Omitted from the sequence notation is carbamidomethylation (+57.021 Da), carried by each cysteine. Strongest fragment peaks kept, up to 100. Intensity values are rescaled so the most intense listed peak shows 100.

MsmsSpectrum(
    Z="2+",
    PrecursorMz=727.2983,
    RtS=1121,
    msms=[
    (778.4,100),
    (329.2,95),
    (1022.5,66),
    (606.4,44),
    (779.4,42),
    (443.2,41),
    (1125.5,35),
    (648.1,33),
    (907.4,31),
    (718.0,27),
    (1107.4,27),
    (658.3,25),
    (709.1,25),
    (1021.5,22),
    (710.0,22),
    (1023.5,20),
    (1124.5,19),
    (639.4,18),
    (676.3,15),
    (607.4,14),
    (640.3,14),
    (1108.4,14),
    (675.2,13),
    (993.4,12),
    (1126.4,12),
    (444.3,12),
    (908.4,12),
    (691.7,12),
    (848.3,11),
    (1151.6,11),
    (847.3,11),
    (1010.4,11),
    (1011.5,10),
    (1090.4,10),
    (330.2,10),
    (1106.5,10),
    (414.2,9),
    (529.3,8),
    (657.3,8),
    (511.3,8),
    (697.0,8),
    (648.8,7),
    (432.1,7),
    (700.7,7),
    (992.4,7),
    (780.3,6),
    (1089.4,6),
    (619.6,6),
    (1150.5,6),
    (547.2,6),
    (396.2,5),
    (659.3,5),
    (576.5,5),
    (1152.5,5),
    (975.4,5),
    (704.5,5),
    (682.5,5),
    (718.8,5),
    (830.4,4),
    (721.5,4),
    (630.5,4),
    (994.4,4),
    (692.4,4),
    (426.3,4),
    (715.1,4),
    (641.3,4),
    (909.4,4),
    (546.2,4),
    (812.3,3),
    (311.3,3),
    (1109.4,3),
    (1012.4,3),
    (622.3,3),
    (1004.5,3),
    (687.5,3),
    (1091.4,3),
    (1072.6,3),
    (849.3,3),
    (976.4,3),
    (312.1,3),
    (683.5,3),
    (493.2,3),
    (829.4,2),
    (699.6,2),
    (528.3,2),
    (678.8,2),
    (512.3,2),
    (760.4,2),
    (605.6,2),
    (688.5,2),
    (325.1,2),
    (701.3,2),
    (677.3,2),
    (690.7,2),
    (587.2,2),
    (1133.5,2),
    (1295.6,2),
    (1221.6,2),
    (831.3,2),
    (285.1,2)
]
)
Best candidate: ASGSEN(+0.98)EGDYNPGR, 95%
Matched intensity: 64%; Backbone bonds with an ion: 9 of 13; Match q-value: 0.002; Protein match: DNA topoisomerase 2-beta (TOP2B, Q02880); Precursor neutral mass: 1452.582 Da
Fragment ions:
b4-H2O	285.1
y3-H2O	311.3
y3	329.2
b5-H2O	414.2
y4-NH3	426.3
b5	432.1
y4	443.2
y4 M+1	444.3
b6-H2O	529.3
b6	547.2
y5	606.4
y5 M+1	607.4
y12-H2O^2	639.4
y12^2	648.1
b7-H2O	658.3
b7	676.3
b7 M+1	677.3
y6	721.5
y7-H2O	760.4
y7	778.4
y7 M+1	779.4
b9-H2O	830.4
b9	848.3
b9 M+1	849.3
y8	907.4
y8 M+1	908.4
b10-H2O	993.4
y9-H2O	1004.5
y9	1022.5
y9 M+1	1023.5
b11-H2O	1107.4
b11	1125.5
b11 M+1	1126.4
y10-H2O	1133.5
y10	1151.6
y10 M+1	1152.5
y11-NH3	1221.6
y12	1295.6

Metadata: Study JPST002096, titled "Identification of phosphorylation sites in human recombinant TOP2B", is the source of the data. The biological material was derived from Homo sapiens. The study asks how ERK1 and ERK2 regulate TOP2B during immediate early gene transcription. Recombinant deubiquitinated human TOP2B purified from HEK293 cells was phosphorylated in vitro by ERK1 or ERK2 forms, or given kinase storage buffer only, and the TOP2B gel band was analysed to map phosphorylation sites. Experimental condition: strain: HEK293 (protein source); material: recombinant deubiquitinated TOP2B protein, gel band; treatment: ERK2 kinase; method: nano C18 LC-MS/MS, LTQ-Orbitrap Velos Pro, CID top-10. For digestion, trypsin was used. Acquired with CID fragmentation. Fragment m/z values are accurate only to about 0.5.